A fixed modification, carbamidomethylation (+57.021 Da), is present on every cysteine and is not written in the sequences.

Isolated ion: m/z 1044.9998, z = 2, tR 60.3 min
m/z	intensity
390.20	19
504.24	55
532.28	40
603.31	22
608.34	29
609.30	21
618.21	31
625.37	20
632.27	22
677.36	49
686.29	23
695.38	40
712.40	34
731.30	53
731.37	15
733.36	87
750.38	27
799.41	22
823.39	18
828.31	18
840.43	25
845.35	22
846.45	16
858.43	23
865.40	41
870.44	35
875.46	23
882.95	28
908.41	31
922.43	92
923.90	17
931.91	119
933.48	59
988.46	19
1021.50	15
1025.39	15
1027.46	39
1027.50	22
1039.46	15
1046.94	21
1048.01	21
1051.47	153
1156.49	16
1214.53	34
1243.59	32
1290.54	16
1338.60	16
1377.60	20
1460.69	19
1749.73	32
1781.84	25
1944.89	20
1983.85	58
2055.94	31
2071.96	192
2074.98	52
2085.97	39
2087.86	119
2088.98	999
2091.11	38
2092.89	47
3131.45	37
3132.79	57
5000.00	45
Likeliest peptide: LILNNGSYYEGDFVNNEK
Probability: 0.99
Calculated monoisotopic mass: 2087.9800 Da
Error: +2.4 ppm
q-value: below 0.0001
Source protein: Uncharacterized protein (EDS130_LOCUS5285, A0A815W9H3)
Observed mass: 2087.985 Da
Stretches of unproven order: N4-G6, N16-K18
Explained peaks: {"390.20": "y3+", "504.24": "y4+", "603.31": "y5+", "750.38": "y6+", "865.40": "y7+", "922.43": "y8+", "1051.47": "y9+", "1214.53": "y10+", "1377.60": "y11+", "1749.73": "y15+", "931.91": "y16++", "988.46": "y17++", "625.37": "b6+", "712.40": "b7+", "875.46": "b8+", "733.36": "y6-NH3+", "608.34": "b6-NH3+", "695.38": "b7-NH3+", "858.43": "b8-NH3+", "1021.50": "b9-NH3+", "2088.98": "precursor+"}

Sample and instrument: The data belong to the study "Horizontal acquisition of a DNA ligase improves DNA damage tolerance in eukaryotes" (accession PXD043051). Origin (species): Adineta vaga. The sample: material: whole animal soluble protein extract. enzyme=trypsin. The mass spectrometer used for acquisition was timsTOF Pro.